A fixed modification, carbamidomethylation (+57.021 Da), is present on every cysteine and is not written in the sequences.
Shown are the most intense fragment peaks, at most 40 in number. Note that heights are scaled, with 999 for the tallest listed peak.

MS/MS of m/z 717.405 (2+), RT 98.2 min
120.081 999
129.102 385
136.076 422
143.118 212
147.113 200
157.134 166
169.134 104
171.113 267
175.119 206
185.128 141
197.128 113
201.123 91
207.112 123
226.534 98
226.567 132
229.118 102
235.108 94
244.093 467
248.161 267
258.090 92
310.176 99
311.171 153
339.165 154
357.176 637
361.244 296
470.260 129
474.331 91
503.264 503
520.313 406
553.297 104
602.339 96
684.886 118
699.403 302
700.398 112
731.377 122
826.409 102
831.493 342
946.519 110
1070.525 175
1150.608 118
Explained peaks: {"y1": 147.113, "y2": 310.176, "y4": 520.313, "y7": 831.493, "y8": 946.519, "y10": 1150.608, "b2": 171.113, "y1-H2O": 129.102, "a2": 143.118, "immonium F": 120.081, "immonium Y": 136.076}
Hits:
1) GLLGFDPTLPLYK (prob. 99%)
Modified residues: none | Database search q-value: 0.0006 | Residues the ladder does not order: G1-L2, G4-F5, P7-L9, P10-L11

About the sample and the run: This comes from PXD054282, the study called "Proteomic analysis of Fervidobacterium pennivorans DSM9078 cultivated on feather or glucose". Sample origin: Fervidobacterium pennivorans DSM 9078. Sample conditions: strain: DSM 9078; genome: CP003260. Protein digestion was performed with trypsin. The measurements were made on Orbitrap Exploris 480.